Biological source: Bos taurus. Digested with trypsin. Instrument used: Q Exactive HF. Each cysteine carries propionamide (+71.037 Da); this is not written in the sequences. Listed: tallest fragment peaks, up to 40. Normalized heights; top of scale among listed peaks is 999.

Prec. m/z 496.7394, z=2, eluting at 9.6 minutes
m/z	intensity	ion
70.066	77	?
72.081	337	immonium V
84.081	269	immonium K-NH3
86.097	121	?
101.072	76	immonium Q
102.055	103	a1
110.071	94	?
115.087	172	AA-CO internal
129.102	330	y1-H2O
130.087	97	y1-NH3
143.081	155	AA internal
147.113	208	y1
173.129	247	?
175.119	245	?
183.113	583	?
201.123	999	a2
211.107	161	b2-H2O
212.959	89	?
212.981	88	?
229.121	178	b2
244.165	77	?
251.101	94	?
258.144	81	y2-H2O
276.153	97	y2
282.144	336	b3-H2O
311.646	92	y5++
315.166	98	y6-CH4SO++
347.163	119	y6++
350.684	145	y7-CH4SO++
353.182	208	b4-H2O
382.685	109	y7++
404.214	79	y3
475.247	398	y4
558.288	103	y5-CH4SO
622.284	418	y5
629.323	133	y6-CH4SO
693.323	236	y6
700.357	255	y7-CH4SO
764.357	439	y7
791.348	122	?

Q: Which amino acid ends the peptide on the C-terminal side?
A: Lysine, written K.

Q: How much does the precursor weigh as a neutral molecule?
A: The neutral mass is 991.464 Da, from (m/z − 1.00728) × 2.

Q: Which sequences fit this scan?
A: EVAAM(ox)AQEK, secure, 99%

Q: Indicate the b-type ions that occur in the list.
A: b2.

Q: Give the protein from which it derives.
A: 2-oxoisovalerate dehydrogenase subunit beta, mitochondrial (BCKDHB, P21839), residues 286 to 294.

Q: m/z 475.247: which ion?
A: The ion observed at m/z 475.247 is y4. It represents the last 4 residues (AQEK), charge 1+.